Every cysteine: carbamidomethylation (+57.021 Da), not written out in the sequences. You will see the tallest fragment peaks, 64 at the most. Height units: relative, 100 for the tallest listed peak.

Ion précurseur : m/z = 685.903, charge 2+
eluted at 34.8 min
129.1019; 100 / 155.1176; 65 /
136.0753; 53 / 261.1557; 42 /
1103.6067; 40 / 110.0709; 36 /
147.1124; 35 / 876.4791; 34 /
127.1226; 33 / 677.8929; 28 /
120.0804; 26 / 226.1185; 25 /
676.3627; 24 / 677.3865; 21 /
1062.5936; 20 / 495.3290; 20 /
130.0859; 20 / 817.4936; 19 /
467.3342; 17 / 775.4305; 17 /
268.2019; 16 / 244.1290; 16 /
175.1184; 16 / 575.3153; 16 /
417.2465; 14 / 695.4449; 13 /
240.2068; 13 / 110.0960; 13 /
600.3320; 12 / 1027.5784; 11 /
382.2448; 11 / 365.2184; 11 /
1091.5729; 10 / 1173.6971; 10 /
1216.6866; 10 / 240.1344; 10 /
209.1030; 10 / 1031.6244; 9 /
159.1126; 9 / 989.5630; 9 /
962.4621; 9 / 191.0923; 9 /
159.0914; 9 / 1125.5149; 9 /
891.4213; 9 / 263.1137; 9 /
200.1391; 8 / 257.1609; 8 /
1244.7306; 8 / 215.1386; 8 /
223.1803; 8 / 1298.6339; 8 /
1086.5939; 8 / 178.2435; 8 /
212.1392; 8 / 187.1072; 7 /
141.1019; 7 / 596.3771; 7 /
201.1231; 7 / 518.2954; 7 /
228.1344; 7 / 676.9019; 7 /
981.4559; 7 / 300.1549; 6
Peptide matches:
1. [Delta:H(2)C(2)]-KINITVTGTGVNK 90%
Modifications: an acetaldehyde adduct on the N-terminus
Calculated monoisotopic mass: 1369.7929 Da
Share of listed intensity explained: 62%
Cleavages seen: 11 of 12
Precursor neutral mass: 1369.791 Da
Ion assignments:
- a1+, 127.1226
- y1-H2O+, 129.1019
- y1-NH3+, 130.0859
- y1+, 147.1124
- b1+, 155.1176
- IN-CO internal, 200.1391
- TV internal, 201.1231
- IT internal, 215.1386
- IN internal, 228.1344
- a2+, 240.2068
- y2-NH3+, 244.1290
- y2+, 261.1557
- b2+, 268.2019
- b3-NH3+, 365.2184
- b3+, 382.2448
- y4+, 417.2465
- a4+, 467.3342
- b4+, 495.3290
- y5+, 518.2954
- y6+, 575.3153
- b5+, 596.3771
- y12-NH3++, 600.3320
- y7+, 676.3627
- precursor-H2O++, 676.9019
- precursor-NH3++, 677.3865
- precursor-NH3++ isotope, 677.8929
- b6+, 695.4449
- y8+, 775.4305
- y9+, 876.4791
- y10+, 989.5630
- y11+, 1103.6067
- y12+, 1216.6866

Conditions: Sample: Prevotella intermedia ATCC 25611 = DSM 20706. Peptides were generated by digestion with trypsin. Mass spectrometer used: Orbitrap Fusion Lumos.